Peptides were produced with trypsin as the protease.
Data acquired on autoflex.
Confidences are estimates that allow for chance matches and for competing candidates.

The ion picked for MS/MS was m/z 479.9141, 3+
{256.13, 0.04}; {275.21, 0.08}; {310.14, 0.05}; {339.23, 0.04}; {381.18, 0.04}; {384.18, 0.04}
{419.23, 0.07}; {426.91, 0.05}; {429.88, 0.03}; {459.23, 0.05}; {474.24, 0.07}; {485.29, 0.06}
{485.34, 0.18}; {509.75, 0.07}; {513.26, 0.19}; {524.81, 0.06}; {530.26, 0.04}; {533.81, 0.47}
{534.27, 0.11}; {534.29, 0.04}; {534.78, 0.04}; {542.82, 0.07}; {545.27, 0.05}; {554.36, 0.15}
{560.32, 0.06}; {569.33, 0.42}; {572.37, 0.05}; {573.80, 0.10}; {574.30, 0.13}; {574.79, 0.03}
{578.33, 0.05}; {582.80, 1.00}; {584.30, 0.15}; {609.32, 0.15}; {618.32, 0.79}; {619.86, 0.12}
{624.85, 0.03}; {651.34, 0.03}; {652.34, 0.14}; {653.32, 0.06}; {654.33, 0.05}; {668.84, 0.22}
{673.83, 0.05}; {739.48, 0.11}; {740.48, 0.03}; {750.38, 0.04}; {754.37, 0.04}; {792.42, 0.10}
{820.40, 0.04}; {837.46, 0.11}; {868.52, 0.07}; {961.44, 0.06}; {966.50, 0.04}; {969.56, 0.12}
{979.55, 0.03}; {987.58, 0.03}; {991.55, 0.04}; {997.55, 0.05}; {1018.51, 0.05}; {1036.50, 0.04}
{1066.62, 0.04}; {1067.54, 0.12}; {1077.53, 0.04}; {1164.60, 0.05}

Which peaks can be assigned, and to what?
y2+ 275.21
y4+ 485.34
y5+ 652.34
y7+ 837.46
y7++ 419.23
y8+ 966.50
y9+ 1067.54
y9++ 534.27
y10+ 1164.60
y10++ 582.80
y11++ 618.32
y12++ 668.84
y5-H3PO4+ 554.36
y7-H3PO4+ 739.48
y8-H3PO4+ 868.52
y9-H3PO4+ 969.56
y9-H3PO4++ 485.29
y10-H3PO4+ 1066.62
y10-H3PO4++ 533.81
y10-H2O++ 573.80
y10-NH3++ 574.30
y11-H3PO4++ 569.33
y11-H2O++ 609.32
y12-H3PO4++ 619.86
b3-H2O+ 256.13
p-NH3+++ 474.24
internal PTEGK 513.26

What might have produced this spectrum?
TTAPTEGKS[+79.9663]PLKK
Estimated probability: 99%

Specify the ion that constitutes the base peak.
The ion y10++ accounts for m/z 582.80: the last 10 residues (PTEGKSPLKK), charge 2+.

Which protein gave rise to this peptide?
RNA-binding protein 15 (RBM15, Q96T37), residues 733 to 745.

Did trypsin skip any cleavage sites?
2; cleavage was missed after K8 and K12.

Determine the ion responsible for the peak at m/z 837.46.
It is y7+ at m/z 837.46: the last 7 residues (GKSPLKK), charge 1+.